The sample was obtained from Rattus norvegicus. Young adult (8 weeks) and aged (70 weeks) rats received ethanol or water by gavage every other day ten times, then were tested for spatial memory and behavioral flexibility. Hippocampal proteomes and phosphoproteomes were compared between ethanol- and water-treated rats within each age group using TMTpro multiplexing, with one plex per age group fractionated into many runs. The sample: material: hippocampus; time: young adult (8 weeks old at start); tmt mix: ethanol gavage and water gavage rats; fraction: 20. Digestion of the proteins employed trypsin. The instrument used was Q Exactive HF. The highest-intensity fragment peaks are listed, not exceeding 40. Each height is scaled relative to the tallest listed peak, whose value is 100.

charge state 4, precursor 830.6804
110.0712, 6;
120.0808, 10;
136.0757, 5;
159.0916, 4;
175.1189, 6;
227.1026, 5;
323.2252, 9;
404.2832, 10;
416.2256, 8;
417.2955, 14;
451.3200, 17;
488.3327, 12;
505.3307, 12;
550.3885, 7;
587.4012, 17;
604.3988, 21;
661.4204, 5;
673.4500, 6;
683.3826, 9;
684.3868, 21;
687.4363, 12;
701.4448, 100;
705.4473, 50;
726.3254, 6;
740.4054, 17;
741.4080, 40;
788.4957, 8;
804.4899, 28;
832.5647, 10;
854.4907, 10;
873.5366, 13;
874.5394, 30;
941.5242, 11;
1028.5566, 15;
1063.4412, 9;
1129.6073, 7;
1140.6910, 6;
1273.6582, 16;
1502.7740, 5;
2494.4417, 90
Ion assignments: F immonium = 120.0808 | y1 = 175.1189 | b1 = 404.2832 | y4 = 416.2256 | b2 = 505.3307 | b3 = 604.3988 | y7 = 683.3826 | b4-H2O = 687.4363 | b4 = 705.4473 | y8 = 740.4054 | b6 = 873.5366
Sequence: (tmtpro)-VTVTPAPETTENFQDLGSTSSLGPGISGPR
Confidence: 0.90
PTMs: a TMTpro tag on the N-terminus; Theoretical neutral mass: 3318.6904 Da; Backbone bonds with an ion: 9 of 29; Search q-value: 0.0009; From protein: TBC1 domain family, member 10b (Predicted) (Tbc1d10b, A6I9M3); Location: 214-243; Protein's organism: Rattus norvegicus; Precursor neutral mass: 3318.692 Da; Order not shown by the fragments: P5-A6, P7-L22, P24-I26, S27-P29